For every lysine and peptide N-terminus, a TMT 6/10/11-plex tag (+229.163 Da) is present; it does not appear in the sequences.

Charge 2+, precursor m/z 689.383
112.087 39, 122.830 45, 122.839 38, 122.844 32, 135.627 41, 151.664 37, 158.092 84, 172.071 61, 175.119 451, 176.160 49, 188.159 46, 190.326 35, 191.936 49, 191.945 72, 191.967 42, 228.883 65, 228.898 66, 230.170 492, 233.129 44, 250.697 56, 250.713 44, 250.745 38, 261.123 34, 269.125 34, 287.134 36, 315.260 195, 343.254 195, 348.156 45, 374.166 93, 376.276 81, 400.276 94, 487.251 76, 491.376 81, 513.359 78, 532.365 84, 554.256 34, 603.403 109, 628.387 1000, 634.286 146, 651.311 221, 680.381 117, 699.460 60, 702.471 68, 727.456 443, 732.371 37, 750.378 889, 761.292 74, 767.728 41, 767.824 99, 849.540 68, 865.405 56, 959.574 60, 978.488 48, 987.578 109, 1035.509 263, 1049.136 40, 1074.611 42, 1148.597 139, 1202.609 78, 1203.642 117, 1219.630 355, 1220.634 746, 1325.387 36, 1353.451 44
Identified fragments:
ion	m/z
y1 +R	175.119
y4 +YSE	554.256
y5 +P	651.311
y6 +V	750.378
y7 +D	865.405
y8 +L	978.488
y9 +G	1035.509
b1 +L	343.254
b2 +G	400.276
b3 +L	513.359
b4 +D	628.387
b5 +V	727.456
b7 +PY	987.578
b8 +S	1074.611
b9 +E	1203.642
y1-NH3	158.092
y2-NH3	287.134
y3-NH3	374.166
y5-NH3	634.286
y6-H2O	732.371
a1	315.260
a5	699.460
a7	959.574
p-H2O²⁺	680.381
internal PY-CO	233.129
internal PY	261.123
internal PYS	348.156
Imm-R-NH3	112.087
intact tag	230.170
Match: LGLDVPYSER (0.99)
Mods: only the fixed ones; Chemical formula: C59[13C]4H101N14[15N]O19; Calculated monoisotopic mass: 1376.7503 Da; Explained intensity: 64%; Bonds covered: 9 of 9; Protein's organism: Lacticaseibacillus rhamnosus; Measured neutral mass: 1376.751 Da; Order not fixed by the main ion series: none

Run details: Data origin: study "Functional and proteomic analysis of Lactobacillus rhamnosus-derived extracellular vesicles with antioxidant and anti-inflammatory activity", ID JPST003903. Origin (species): Lacticaseibacillus rhamnosus. Sample conditions: strain: BS-Pro-8 (KCTC 15876BP); material: bacterial vesicles (extracellular vesicles and cell-derived vesicles, pooled); method: TMT 6-plex, nano-LC C18, Orbitrap Exploris 480; tmt channels: extracellular vesicles and cell-derived vesicles. Protease for the digest: trypsin. Fragmentation was carried out by HCD.